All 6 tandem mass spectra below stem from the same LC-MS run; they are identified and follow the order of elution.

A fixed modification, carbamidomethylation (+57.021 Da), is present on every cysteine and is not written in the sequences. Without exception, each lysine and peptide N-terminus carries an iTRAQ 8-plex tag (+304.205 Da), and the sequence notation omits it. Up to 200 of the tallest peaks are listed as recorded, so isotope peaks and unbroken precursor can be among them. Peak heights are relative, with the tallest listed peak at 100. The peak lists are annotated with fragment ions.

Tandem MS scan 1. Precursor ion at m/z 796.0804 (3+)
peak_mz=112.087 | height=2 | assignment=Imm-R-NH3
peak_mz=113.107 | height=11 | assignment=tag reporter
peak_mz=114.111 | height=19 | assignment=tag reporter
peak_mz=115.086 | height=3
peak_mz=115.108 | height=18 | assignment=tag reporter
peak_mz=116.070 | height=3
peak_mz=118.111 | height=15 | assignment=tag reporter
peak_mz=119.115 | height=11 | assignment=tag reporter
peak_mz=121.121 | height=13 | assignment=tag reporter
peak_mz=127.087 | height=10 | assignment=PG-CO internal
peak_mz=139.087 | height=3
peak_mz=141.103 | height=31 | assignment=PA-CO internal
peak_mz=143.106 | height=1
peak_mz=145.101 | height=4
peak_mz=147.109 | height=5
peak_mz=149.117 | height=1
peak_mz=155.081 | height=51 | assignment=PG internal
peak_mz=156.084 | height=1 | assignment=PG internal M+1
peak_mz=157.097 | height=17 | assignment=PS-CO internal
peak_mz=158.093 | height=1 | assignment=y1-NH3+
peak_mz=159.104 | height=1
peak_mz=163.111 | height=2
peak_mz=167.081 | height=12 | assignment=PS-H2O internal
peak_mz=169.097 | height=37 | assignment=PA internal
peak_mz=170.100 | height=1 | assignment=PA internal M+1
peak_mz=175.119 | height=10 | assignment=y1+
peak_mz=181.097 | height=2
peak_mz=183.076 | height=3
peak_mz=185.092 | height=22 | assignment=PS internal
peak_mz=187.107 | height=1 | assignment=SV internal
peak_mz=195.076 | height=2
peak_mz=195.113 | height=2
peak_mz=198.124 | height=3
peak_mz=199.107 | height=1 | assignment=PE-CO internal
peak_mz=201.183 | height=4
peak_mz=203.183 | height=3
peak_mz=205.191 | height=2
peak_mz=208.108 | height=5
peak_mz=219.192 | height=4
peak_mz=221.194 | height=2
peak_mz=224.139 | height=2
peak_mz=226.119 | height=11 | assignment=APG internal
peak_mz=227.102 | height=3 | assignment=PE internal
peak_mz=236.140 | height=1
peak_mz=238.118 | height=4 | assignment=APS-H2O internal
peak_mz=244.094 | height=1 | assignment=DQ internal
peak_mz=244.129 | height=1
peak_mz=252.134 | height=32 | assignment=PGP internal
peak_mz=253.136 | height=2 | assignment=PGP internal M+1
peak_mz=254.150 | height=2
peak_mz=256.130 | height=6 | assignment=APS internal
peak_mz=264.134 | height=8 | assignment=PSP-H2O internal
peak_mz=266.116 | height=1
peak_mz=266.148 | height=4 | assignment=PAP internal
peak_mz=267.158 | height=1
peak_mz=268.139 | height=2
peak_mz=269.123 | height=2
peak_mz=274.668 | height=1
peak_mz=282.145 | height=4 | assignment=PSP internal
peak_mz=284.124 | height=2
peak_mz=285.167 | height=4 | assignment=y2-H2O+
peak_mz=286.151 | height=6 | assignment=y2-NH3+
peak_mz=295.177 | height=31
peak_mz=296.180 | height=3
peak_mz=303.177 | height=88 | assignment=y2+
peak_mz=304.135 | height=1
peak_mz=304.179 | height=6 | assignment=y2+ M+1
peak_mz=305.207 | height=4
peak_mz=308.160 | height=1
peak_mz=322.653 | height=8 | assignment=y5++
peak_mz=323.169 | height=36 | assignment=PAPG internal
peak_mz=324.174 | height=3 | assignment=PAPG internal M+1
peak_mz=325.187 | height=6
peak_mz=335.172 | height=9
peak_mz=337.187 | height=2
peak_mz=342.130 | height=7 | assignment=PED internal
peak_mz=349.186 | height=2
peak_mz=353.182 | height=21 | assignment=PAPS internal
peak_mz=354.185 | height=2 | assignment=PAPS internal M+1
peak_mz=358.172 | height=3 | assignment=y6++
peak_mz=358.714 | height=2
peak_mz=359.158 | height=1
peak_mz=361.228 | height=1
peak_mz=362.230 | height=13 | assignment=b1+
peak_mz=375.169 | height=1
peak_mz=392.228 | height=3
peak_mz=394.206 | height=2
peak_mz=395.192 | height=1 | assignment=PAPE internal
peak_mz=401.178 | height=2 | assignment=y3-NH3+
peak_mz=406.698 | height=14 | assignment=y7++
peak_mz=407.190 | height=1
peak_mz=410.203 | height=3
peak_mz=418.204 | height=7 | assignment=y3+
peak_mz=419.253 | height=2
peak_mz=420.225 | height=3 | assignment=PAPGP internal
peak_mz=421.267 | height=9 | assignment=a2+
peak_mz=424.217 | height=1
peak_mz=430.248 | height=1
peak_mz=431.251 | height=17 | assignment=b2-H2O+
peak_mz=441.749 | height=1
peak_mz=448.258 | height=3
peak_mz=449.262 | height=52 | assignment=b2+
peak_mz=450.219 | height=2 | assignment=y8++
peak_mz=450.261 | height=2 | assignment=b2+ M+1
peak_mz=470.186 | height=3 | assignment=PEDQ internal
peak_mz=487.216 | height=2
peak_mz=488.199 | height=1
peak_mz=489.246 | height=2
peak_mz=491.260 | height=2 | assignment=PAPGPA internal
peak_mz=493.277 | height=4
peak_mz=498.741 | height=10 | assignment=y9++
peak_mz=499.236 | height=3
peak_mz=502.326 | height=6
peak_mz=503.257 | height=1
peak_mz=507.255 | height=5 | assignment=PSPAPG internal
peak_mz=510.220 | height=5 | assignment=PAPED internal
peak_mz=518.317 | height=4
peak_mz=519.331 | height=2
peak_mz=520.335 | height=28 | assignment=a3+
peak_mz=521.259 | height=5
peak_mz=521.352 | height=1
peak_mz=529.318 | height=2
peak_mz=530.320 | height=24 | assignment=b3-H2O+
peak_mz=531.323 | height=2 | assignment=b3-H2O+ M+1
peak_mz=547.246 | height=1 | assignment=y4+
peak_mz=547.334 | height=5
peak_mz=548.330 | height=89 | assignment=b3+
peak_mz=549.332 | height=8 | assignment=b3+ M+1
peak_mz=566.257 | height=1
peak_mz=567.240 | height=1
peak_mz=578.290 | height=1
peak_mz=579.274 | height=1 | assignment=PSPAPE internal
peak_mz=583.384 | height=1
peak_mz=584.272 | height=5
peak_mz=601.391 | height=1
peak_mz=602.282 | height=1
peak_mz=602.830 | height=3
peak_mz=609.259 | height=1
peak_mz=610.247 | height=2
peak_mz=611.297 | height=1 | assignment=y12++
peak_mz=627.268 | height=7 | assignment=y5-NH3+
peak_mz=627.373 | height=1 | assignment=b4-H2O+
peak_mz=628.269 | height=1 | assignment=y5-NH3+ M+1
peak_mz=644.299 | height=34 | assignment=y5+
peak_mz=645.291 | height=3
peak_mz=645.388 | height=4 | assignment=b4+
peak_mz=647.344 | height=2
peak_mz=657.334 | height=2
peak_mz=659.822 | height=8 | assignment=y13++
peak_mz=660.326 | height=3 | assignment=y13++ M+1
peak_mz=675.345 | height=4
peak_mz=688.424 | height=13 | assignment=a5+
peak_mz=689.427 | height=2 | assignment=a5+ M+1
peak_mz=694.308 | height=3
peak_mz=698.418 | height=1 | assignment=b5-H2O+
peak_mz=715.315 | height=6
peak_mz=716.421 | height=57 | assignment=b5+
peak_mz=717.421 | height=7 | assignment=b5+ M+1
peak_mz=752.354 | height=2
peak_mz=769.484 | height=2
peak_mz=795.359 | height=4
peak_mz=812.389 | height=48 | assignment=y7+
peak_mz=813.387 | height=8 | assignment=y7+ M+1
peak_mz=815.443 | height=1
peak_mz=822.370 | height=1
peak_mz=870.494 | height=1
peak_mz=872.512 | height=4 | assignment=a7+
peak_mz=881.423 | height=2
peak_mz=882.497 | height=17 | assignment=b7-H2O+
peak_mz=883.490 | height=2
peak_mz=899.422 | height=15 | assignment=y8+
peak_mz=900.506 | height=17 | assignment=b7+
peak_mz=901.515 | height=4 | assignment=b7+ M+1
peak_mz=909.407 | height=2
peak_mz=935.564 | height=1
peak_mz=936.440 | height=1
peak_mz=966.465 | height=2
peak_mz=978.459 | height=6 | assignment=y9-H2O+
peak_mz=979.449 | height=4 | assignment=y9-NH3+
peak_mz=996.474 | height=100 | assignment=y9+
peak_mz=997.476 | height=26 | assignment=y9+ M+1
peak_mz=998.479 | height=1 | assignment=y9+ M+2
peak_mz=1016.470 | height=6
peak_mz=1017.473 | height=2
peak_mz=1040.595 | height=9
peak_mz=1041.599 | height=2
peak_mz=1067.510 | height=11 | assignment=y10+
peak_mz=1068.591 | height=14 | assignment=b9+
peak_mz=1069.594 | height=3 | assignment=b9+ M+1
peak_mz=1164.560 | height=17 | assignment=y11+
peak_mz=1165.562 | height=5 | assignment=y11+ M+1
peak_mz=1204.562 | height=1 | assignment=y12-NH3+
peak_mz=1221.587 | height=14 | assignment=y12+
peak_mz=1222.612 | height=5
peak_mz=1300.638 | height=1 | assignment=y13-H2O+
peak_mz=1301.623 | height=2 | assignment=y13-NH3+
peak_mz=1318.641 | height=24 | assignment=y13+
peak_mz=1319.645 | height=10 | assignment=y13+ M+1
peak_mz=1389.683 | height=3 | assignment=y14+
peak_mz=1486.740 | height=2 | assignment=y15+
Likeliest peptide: GSVPAPSPAPGPAPSPAPEDQR [very strong, 99%]
Calculated mass: 2385.2231 Da | Precursor error: -1.6 ppm

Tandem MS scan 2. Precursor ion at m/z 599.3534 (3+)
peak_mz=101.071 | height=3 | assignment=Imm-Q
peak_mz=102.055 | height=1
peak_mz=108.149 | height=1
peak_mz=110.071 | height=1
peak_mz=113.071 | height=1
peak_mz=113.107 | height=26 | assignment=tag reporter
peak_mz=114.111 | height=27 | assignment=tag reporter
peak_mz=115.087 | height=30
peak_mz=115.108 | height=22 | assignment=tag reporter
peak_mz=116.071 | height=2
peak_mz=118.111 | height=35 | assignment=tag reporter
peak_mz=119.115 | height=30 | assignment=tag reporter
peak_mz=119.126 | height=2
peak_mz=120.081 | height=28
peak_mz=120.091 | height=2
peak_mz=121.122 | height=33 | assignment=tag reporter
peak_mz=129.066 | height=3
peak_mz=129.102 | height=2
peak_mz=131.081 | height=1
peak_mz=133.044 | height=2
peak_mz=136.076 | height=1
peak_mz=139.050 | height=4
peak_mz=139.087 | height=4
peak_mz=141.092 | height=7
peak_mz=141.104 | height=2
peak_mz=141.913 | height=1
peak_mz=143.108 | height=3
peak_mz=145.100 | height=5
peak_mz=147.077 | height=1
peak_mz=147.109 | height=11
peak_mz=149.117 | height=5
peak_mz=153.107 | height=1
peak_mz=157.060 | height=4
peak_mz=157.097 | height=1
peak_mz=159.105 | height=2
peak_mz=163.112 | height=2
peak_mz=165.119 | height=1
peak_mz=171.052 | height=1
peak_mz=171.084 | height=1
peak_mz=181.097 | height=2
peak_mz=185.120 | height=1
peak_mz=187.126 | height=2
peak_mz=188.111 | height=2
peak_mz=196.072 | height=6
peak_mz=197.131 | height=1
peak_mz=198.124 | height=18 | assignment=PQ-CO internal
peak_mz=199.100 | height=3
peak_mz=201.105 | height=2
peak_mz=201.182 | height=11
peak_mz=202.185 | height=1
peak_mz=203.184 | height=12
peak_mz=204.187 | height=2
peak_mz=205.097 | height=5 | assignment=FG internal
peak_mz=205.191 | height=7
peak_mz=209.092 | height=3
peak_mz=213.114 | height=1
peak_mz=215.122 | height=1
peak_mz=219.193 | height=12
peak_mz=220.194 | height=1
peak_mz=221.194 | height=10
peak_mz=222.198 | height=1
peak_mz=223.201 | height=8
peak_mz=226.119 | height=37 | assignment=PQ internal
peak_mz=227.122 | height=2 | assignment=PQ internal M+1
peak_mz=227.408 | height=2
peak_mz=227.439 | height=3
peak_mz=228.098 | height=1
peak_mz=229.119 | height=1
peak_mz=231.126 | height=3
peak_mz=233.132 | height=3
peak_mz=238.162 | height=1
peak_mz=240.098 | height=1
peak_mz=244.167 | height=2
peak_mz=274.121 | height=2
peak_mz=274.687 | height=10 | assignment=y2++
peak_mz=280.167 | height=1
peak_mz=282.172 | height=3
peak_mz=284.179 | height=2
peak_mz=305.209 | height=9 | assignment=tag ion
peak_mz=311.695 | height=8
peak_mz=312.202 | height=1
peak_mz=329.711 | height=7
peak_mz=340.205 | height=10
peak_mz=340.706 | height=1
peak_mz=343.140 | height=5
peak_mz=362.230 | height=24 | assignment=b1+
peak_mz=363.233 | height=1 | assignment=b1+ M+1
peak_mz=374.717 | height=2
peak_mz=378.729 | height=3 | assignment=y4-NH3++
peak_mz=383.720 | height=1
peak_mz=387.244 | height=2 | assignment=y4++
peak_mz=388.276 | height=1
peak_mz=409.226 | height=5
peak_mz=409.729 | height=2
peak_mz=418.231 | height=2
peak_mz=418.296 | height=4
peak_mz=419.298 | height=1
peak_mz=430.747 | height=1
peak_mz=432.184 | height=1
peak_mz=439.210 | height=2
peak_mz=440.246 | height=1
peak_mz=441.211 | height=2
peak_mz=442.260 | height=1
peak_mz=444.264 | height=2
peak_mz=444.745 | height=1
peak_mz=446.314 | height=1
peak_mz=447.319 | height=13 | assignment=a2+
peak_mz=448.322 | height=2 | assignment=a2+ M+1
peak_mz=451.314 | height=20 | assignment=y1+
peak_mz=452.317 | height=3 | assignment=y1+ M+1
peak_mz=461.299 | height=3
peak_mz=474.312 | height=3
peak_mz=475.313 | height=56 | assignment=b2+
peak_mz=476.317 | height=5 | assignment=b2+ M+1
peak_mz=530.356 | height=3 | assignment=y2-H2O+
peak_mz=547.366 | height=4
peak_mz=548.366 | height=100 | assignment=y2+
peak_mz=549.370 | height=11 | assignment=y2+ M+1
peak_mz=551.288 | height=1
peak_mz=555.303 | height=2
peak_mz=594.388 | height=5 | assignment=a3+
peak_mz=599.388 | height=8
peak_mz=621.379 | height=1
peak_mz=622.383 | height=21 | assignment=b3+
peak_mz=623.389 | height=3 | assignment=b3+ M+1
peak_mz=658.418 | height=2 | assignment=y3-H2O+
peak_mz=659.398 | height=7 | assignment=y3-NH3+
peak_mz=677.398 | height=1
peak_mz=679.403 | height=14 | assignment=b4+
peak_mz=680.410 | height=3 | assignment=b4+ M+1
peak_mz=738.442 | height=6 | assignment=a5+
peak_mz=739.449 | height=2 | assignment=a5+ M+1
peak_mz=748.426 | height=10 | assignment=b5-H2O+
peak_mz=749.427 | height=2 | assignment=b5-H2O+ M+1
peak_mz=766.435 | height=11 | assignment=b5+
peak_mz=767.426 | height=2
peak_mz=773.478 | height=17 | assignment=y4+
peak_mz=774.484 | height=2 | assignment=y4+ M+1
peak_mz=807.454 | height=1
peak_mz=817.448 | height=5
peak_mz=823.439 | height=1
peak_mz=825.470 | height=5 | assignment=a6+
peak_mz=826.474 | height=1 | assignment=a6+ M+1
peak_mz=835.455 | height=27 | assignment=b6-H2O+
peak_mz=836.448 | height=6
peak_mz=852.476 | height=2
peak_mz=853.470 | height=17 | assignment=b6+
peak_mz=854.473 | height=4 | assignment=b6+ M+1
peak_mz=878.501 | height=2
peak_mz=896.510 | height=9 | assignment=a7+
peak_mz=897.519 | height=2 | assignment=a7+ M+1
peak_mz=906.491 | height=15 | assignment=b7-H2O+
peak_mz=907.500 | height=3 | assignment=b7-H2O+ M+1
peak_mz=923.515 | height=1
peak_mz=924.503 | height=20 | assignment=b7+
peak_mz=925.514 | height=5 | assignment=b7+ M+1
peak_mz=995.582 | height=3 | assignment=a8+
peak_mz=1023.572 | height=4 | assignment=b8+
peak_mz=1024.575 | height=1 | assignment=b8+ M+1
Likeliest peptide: GIFGSSAVPQPK [very strong, 99%]
Calculated mass: 1795.0453 Da | Precursor error: -3.9 ppm

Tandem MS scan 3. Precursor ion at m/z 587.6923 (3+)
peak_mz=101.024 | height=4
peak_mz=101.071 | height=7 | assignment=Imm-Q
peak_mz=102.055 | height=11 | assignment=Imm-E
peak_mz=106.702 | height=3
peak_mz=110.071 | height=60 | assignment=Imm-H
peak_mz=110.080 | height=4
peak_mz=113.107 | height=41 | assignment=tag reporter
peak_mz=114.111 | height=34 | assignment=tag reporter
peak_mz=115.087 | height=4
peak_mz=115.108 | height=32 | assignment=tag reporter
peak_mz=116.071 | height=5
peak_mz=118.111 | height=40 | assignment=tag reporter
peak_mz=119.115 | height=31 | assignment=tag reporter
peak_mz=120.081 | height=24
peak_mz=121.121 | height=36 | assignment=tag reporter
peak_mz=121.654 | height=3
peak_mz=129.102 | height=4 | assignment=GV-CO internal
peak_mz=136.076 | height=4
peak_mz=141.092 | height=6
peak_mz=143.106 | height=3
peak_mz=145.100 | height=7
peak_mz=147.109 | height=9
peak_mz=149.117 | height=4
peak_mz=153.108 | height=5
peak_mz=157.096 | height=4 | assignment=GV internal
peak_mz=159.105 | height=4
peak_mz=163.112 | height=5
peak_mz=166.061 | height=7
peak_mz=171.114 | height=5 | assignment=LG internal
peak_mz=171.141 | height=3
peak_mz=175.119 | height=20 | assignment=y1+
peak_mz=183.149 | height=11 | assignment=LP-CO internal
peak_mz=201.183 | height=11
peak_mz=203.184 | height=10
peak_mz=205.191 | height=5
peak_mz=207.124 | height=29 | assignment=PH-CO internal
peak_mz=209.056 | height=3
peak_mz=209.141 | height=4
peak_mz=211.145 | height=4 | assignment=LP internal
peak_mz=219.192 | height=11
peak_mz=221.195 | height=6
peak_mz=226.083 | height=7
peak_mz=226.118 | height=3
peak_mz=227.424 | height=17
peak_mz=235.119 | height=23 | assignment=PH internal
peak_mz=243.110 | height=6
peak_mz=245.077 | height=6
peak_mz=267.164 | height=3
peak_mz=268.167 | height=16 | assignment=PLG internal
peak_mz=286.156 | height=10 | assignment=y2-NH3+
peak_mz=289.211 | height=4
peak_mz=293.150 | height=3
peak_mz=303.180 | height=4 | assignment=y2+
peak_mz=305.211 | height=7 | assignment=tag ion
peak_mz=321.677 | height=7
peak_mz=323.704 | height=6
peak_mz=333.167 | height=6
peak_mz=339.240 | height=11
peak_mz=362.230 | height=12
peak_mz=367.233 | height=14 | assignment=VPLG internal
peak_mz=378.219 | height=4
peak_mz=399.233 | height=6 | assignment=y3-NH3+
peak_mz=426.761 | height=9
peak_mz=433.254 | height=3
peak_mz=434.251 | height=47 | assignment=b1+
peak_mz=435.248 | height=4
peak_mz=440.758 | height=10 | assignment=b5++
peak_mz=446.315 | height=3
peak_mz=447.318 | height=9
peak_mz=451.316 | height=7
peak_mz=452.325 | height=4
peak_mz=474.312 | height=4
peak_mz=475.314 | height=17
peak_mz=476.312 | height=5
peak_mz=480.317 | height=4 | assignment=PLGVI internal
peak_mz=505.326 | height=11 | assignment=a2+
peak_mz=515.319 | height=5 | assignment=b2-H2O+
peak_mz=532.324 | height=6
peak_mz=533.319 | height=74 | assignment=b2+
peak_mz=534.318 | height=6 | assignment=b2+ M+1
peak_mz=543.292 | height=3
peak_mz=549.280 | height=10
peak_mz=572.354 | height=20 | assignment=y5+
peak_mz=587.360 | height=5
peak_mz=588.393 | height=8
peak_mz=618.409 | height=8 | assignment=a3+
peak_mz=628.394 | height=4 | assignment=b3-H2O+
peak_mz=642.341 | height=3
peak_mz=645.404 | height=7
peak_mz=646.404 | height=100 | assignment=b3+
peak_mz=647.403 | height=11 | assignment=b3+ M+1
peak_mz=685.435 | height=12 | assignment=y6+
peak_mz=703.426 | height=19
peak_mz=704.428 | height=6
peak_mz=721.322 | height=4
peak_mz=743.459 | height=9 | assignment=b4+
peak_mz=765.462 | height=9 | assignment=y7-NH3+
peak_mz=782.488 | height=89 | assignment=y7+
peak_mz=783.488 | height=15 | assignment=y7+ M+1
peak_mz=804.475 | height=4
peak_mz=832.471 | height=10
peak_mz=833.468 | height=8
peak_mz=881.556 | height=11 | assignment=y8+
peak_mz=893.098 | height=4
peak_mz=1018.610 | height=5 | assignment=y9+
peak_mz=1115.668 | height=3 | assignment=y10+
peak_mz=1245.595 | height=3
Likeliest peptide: EVLPHVPLGVIQR [very strong, 99%]
Calculated mass: 1760.0615 Da | Precursor error: -3.7 ppm

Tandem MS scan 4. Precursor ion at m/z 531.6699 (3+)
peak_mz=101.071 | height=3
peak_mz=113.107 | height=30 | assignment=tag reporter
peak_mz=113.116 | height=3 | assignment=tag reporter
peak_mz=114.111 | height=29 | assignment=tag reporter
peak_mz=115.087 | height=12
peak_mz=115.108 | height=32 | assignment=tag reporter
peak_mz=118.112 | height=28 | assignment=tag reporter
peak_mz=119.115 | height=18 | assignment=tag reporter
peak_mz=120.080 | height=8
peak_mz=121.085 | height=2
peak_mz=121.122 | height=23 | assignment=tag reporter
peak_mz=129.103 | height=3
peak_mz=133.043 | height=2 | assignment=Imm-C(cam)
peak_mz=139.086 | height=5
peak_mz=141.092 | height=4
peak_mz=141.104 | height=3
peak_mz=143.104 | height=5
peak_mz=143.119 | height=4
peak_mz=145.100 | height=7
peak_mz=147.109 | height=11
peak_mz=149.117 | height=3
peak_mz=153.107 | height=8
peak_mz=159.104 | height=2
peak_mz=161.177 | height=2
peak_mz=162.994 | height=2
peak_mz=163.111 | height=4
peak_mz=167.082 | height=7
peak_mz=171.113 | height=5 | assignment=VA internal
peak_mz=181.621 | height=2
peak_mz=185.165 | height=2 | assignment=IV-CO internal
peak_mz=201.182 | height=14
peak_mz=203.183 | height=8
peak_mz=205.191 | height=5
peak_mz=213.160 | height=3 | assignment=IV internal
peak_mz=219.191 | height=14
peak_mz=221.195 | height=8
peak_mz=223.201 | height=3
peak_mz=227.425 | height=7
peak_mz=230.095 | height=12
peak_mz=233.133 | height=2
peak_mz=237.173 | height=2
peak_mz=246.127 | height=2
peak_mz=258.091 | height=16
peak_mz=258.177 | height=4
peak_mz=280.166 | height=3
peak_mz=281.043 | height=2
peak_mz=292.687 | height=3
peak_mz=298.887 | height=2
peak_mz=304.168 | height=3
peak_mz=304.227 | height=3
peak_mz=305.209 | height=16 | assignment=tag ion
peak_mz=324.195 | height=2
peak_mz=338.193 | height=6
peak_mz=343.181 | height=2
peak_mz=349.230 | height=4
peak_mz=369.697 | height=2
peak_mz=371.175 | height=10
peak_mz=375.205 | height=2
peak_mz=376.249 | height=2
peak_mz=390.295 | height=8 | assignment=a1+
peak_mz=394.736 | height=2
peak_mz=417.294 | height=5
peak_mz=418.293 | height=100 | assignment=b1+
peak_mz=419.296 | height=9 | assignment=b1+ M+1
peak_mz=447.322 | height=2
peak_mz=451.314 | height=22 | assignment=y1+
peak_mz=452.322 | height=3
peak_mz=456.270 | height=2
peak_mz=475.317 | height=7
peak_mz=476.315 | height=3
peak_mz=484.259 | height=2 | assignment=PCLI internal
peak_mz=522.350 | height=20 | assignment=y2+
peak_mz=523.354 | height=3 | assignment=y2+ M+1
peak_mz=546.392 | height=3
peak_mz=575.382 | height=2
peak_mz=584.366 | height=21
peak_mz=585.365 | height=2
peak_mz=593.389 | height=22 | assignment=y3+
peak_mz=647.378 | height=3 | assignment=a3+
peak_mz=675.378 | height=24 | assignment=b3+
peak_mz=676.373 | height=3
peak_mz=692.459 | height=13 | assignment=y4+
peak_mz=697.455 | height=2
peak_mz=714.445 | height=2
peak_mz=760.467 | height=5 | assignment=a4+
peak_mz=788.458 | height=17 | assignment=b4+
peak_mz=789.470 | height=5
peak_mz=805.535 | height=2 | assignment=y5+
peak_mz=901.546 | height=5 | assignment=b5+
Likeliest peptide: IPCLIVAAK [very strong, 99%]
Calculated mass: 1591.9945 Da | Precursor error: -4.2 ppm

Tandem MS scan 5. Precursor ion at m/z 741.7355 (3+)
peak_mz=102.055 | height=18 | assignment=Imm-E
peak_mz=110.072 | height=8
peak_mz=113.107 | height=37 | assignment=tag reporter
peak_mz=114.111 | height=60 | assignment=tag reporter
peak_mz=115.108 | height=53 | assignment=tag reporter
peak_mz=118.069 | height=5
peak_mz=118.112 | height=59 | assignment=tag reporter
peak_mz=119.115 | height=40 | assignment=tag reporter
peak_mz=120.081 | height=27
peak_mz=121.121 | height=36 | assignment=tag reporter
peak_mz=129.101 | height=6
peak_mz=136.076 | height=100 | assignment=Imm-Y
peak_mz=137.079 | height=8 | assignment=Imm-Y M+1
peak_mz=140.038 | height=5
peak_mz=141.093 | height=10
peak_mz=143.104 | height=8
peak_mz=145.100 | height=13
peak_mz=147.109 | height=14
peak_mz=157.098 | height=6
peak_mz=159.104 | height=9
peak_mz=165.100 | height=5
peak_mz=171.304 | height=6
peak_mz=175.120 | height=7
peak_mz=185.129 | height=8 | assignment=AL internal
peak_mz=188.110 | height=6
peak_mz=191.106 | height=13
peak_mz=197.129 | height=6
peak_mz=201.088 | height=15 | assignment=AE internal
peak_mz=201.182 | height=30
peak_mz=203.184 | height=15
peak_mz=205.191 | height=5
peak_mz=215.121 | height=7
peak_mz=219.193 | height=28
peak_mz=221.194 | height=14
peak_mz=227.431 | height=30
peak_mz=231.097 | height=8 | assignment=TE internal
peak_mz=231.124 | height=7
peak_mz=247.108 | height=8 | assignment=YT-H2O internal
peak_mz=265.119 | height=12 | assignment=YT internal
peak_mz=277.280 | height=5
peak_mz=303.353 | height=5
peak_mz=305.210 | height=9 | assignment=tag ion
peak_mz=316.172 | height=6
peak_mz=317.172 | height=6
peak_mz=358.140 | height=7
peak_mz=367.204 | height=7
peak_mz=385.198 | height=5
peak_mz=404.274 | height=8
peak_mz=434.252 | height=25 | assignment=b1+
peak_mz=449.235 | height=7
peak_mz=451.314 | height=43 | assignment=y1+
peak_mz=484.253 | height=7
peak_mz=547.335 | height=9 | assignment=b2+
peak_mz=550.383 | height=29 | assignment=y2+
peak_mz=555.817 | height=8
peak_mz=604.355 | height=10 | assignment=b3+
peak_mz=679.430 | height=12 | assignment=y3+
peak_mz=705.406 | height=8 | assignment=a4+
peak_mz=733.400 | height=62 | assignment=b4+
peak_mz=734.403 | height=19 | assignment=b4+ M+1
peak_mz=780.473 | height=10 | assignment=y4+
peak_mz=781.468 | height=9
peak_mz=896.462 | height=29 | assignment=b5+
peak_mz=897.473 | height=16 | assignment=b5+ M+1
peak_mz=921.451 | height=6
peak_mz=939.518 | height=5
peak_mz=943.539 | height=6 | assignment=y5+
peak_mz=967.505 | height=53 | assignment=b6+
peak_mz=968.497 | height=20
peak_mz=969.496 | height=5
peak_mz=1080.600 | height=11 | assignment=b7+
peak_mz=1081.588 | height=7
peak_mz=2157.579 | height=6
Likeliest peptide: ELGEYALAEYTEVK [very strong, 99%]
Calculated mass: 2222.1932 Da | Precursor error: -3.8 ppm

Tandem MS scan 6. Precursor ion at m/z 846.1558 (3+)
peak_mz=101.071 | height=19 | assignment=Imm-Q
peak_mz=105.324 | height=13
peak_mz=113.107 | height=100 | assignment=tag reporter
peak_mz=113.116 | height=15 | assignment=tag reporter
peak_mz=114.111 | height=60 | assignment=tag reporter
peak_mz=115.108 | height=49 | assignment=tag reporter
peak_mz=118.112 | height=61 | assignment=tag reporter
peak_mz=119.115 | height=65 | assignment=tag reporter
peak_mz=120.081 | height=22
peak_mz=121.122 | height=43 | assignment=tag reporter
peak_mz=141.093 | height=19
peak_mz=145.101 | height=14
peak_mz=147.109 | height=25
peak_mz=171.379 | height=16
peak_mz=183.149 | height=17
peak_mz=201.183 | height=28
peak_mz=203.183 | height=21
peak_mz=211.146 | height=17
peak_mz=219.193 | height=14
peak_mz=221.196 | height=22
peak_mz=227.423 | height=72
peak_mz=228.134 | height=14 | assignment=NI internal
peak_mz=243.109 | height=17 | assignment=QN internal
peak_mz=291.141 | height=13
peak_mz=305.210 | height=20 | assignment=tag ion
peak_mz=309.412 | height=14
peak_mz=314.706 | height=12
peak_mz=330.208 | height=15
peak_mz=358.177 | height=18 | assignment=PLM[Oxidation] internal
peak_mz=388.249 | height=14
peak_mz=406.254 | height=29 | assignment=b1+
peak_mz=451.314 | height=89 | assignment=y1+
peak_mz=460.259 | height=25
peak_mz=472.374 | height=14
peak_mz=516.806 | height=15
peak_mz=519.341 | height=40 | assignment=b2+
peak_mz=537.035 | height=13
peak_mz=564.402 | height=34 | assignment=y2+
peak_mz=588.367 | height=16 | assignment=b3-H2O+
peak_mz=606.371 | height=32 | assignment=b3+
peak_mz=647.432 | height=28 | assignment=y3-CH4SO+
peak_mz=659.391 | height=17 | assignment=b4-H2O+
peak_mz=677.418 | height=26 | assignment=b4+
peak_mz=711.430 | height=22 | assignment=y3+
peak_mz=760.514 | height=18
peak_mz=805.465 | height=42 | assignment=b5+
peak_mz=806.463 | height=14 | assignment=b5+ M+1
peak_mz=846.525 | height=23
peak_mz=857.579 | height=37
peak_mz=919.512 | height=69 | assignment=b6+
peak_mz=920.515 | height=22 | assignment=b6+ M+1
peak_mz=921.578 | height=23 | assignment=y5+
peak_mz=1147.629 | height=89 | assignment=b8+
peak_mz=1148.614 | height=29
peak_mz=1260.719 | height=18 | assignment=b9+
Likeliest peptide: TISAQNIDILQNPLM[Oxidation]IK [very strong, 99%]
Calculated mass: 2535.4556 Da | Precursor error: -3.9 ppm

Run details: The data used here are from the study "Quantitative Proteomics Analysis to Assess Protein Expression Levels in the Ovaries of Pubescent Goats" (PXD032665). Biological source: Capra hircus. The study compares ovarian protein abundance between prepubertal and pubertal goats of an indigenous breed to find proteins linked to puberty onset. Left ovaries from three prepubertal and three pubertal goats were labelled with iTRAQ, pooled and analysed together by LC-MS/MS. The sample: strain: Anhui white goat; material: ovary; itraq mix: prepubertal and pubertal ovaries. Enzyme: trypsin. The mass spectrometer used for acquisition was Q Exactive HF.